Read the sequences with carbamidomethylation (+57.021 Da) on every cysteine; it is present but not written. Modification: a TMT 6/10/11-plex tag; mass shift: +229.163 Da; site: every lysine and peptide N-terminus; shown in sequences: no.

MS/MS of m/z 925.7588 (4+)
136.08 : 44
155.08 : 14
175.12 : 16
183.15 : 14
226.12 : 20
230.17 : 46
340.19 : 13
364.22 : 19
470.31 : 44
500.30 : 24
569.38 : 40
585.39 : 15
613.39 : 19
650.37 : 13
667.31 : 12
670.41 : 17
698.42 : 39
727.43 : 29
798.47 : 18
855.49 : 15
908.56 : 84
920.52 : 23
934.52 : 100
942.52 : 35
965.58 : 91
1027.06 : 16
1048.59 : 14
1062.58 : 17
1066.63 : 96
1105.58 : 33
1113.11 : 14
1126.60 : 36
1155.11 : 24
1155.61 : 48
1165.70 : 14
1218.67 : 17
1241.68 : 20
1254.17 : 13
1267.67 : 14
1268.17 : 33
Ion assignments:
| m/z | ion |
|---|---|
| 934.52 | b14++ |
| 1066.63 | y10 |
| 965.58 | y9 |
| 908.56 | y8 |
| 1155.61 | b19++ iso1 |
| 230.17 | cleaved tag |
| 136.08 | imm(Y) |
| 470.31 | y4 |
| 569.38 | y5 |
| 698.42 | y6 |
| 1126.60 | b18++ |
| 942.52 | b9 |
| 1268.17 | b21++ iso1 |
| 1105.58 | b10 |
| 727.43 | b6 |
| 1155.11 | b19++ |
| 500.30 | b3 |
| 226.12 | internal PQ |
| 613.39 | b4 |
| 798.47 | b7 |
| 670.41 | b5 |
| 1218.67 | b11 |
| 175.12 | y1 |
| 585.39 | a4 |
| 855.49 | b8 |
| 1267.67 | b21++ |
| 1165.70 | y11 |
| 155.08 | internal GP |
| 650.37 | internal YEK |
| 340.19 | internal PIE |
Possible peptides:
#1 GVNIGGAGSYIYEKPSAEGPQVTGPIEVPVVR with an M+1 precursor (0.90)
Modifications: only the fixed ones
Theoretical neutral mass: 3698.0085 Da
Intensity explained: 87%
Cleavages seen: 20 of 31
Organism: Felis catus

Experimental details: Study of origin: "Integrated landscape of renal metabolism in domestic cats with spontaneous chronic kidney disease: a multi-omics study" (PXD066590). In terms of species, the sample is from Felis catus. Conditions of this sample: material: kidney medulla. Enzyme used for proteolysis: trypsin. MS/MS acquired on Orbitrap Fusion Lumos.